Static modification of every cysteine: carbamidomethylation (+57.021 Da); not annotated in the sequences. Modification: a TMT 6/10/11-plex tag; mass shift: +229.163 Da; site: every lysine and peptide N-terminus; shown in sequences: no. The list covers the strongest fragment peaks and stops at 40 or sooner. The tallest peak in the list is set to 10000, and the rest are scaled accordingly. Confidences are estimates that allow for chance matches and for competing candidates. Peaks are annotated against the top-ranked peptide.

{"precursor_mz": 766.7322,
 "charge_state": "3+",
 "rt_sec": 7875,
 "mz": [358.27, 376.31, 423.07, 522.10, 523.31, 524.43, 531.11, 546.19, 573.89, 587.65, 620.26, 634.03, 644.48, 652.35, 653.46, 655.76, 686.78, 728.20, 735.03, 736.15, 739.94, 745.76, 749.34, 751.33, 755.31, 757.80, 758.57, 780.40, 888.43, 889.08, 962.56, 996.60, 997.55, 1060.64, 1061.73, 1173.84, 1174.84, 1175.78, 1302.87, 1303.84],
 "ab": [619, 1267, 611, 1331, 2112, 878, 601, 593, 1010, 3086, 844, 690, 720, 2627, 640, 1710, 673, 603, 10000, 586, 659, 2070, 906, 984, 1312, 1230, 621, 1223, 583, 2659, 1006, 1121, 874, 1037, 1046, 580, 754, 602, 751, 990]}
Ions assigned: b9 2+ 587.65 | y3 652.35 | y2 523.31 | b8-H2O 2+ 522.10 | y1 376.31 | y4 780.40 | y6 996.60 | b8 1060.64 | y2 isotope 524.43 | y6 isotope 997.55 | y8 2+ 620.26 | b10 1302.87 | b4 644.48 | y3 isotope 653.46 | y1-H2O 358.27 | y10 2+ 728.20 | b8 2+ 531.11 | b14 2+ 888.43 | b9 1173.84
Potential peptides:
1) EITALSSEIESEQEM(ox)K (0.99)
Modifications: oxidation on M15
Formula: C91[13C]8H166N20[15N]2O37S
Calculated monoisotopic mass: 2297.1714 Da
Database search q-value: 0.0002
Protein: Butyrophilin subfamily 3 member A2 (BTN3A2, P78410)
Residues: 276-291
Measured neutral mass: 2297.175 Da
Stretches of unproven order: E1-A4, L5-S6, S7-E8, S11-E12

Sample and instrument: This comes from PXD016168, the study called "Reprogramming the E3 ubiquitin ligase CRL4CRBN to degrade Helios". The sample is from Homo sapiens. Recorded for this sample: run type: fraction series; strain: Jurkat; material: cells; health: T-cell acute lymphoblastic leukemia cell line; time: 4 hours; tmt channels: vehicle (DMSO) x3, ALV1 1 µM, ALV2 1 µM; fraction: 20. The digestion used trypsin. Which instrument and fragmentation? Orbitrap Fusion Lumos and CID. Expect fragment mass errors of up to 0.5 m/z.